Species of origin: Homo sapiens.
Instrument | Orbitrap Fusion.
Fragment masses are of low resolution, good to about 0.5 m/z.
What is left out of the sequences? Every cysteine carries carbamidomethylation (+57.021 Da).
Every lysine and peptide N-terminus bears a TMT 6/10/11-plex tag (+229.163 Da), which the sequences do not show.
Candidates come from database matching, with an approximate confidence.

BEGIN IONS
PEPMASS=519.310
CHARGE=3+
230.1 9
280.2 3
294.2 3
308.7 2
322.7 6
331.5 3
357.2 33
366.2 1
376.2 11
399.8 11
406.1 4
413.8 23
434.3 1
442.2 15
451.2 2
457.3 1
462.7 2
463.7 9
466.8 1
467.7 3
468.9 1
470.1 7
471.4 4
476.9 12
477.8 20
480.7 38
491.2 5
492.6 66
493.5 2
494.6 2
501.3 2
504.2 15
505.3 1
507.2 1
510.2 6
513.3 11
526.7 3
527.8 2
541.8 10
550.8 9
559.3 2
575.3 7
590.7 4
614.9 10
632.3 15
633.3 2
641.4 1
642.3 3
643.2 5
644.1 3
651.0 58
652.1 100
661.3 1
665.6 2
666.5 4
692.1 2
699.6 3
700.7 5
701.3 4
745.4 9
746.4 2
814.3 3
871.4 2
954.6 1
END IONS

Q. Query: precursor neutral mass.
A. Neutral mass = 3 × (m/z − 1.00728) = 1554.908 Da.

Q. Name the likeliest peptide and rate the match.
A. KGS[Phospho]LGAQK (confident, 99%)

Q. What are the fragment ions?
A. 294.2 b1++, 322.7 b2++, 357.2 b3-H3PO4++, 376.2 y1, 413.8 b4-H3PO4++, 442.2 b5-H3PO4++, 462.7 b4++, 477.8 b6-H3PO4++, 491.2 b5++, 504.2 y2, 505.3 y2 iso1, 513.3 prec-H2O+++, 526.7 b6++, 541.8 b7-H3PO4++, 575.3 y3, 590.7 b7++, 632.3 y4, 633.3 y4 iso1, 745.4 y5, 746.4 y5 iso1, 871.4 y7-H3PO4, 954.6 b6-H3PO4

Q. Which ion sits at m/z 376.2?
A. For m/z 376.2, the assignment is y1: the last residue (K), charge 1+.

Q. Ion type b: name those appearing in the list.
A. b1, b2, b4, b5, b6 and b7.